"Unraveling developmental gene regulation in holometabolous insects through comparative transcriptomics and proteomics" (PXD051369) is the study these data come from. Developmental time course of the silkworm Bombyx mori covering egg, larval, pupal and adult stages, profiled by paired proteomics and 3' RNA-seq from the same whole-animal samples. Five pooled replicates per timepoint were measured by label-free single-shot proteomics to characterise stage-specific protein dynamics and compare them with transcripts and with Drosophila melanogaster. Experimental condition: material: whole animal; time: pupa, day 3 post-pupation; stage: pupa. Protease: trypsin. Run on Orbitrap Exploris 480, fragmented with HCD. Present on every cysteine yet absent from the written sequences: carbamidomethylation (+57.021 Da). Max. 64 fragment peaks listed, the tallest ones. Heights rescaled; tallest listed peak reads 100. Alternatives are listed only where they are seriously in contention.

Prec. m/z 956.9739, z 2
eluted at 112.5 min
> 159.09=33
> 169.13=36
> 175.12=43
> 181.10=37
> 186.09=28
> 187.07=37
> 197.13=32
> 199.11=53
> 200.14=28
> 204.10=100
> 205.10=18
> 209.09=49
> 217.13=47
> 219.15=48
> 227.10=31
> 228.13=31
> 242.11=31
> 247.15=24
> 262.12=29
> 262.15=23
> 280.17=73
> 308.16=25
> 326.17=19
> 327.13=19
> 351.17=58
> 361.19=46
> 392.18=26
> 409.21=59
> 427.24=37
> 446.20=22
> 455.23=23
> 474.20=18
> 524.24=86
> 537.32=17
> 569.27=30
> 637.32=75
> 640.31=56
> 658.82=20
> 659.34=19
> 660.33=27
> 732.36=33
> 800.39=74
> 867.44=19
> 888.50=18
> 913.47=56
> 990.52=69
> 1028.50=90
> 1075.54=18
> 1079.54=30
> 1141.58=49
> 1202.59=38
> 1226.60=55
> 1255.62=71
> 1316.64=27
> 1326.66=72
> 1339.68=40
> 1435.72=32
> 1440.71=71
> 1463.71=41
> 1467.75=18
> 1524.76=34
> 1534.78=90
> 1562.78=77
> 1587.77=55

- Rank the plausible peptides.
  EPVFNANIDLYLDFDK - confident, 99%

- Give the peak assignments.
  y8 at 1028.50, y4 at 524.24, y5 at 637.32, y6 at 800.39, y11 at 1326.66, y12 at 1440.71, y10 at 1255.62, y3 at 409.21, y7 at 913.47, b6-H2O at 640.31, y13 at 1587.77, a2 at 199.11, b2-H2O at 209.09, y9 at 1141.58, int(VF-CO) at 219.15, int(VFN) at 361.19, int(PV-CO) at 169.13, int(PV) at 197.13, b2 at 227.10, int(NI) at 228.13, b5-H2O at 569.27, int(FN) at 262.12, int(NI-CO) at 200.14, int(NA) at 186.09, y3-NH3 at 392.18, b3-H2O at 308.16, int(VF) at 247.15, b4-H2O at 455.23, b3 at 326.17, b8-H2O at 867.44

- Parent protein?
  Apolipophorins (A0A8R2AHC4), residues 1470 to 1485; the same sequence is also encoded elsewhere (other genes: 2).

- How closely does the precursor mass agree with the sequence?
  The error is +4.1 ppm relative to the theoretical m/z of 956.9700.

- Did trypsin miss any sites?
  Zero missed sites.